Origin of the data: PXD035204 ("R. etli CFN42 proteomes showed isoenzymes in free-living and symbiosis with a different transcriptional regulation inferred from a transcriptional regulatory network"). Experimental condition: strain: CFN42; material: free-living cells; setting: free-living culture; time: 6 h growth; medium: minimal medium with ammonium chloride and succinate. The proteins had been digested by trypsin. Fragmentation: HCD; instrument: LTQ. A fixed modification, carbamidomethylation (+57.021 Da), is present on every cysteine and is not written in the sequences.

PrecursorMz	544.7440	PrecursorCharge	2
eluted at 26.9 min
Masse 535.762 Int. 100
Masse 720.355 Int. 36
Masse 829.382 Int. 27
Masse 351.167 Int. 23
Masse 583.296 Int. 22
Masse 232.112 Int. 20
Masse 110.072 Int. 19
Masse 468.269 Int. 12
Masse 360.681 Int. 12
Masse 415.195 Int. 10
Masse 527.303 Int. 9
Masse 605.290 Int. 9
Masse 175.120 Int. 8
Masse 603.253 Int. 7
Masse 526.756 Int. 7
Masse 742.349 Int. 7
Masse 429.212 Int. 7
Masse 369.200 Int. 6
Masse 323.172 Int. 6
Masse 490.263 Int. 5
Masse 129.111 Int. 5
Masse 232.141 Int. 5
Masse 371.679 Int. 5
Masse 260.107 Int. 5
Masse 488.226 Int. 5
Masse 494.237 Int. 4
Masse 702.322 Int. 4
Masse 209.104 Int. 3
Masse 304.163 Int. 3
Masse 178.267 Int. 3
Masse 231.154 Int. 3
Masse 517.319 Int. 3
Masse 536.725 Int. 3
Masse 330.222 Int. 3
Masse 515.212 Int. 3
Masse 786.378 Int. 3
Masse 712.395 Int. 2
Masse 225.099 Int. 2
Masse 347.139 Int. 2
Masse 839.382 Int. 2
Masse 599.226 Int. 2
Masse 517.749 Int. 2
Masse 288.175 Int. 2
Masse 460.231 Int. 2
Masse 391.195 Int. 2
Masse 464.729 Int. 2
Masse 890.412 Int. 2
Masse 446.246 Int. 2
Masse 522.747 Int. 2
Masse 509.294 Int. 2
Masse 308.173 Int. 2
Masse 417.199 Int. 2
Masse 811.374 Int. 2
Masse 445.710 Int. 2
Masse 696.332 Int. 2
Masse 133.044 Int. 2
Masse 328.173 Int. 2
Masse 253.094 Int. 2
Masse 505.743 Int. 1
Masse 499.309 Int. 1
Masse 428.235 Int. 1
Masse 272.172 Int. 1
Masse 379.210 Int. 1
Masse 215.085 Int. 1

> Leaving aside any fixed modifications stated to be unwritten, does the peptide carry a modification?
No, none to report.

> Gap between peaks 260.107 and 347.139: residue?
The gap comes to 87.032. The residue that fits is serine (S), residue mass 87.032.

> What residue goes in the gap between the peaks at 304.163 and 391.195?
The peaks are 87.032 apart, matching serine (S) with residue mass 87.032.

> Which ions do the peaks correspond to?
* 110.072 = imm. H
* 133.044 = a1
* 175.120 = y1
* 232.112 = a2
* 260.107 = b2
* 304.163 = y2
* 347.139 = b3
* 371.679 = y6++
* 391.195 = y3
* 415.195 = y7++
* 464.729 = y8++
* 490.263 = y4
* 599.226 = b5
* 605.290 = y5
* 742.349 = y6
* 811.374 = y7-H2O
* 829.382 = y7

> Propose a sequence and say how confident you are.
CVSHDVSER (99%)

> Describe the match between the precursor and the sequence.
The computed m/z is 544.7431; the error is therefore +1.6 ppm.